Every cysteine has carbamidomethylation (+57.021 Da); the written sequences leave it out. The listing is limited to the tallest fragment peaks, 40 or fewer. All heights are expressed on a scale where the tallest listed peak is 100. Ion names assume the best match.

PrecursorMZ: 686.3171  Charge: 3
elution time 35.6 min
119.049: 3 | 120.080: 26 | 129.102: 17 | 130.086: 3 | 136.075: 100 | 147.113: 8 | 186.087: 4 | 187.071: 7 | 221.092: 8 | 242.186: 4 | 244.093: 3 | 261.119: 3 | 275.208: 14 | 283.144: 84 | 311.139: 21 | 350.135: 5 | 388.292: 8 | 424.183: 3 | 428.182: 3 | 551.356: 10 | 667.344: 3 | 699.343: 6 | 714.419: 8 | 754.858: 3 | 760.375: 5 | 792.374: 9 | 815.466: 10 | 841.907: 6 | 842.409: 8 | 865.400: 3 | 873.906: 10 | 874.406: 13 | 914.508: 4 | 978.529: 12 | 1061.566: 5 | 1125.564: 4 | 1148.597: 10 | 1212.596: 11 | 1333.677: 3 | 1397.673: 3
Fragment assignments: 120.080 -> imm(F); 129.102 -> y1-18; 130.086 -> y1-17; 136.075 -> imm(Y); 147.113 -> y1; 186.087 -> internal GQ; 187.071 -> internal GE; 221.092 -> internal YG; 242.186 -> internal LK; 244.093 -> internal GEG; 275.208 -> y2; 283.144 -> a2; 311.139 -> b2; 350.135 -> internal YGE; 388.292 -> y3; 428.182 -> internal YTY; 551.356 -> y4; 667.344 -> y11-64^2; 699.343 -> y11^2; 714.419 -> y5; 754.858 -> y12-18^2; 760.375 -> y13-64^2; 792.374 -> y13^2; 815.466 -> y6; 841.907 -> y14-64^2; 842.409 -> y14-64^2 M+1; 865.400 -> y14-17^2; 873.906 -> y14^2; 874.406 -> y14^2 M+1; 978.529 -> y7; 1061.566 -> y8-64; 1125.564 -> y8; 1148.597 -> y9-64; 1212.596 -> y9; 1333.677 -> y11-64; 1397.673 -> y11
Ranked matches:
#1 YFYGEGQSM[Oxidation]YTYYLKK (confidence 0.99)
PTMs: oxidation on M9 | Molecular formula: C98H133N19O28S | Calculated mass: 2055.9288 Da | Precursor error: +0.3 ppm | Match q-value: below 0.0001

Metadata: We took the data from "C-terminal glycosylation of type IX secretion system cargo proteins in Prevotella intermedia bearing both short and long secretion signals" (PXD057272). The origin of the sample is Prevotella intermedia ATCC 25611 = DSM 20706. Protease: trypsin. Analysis was carried out on Orbitrap Fusion Lumos.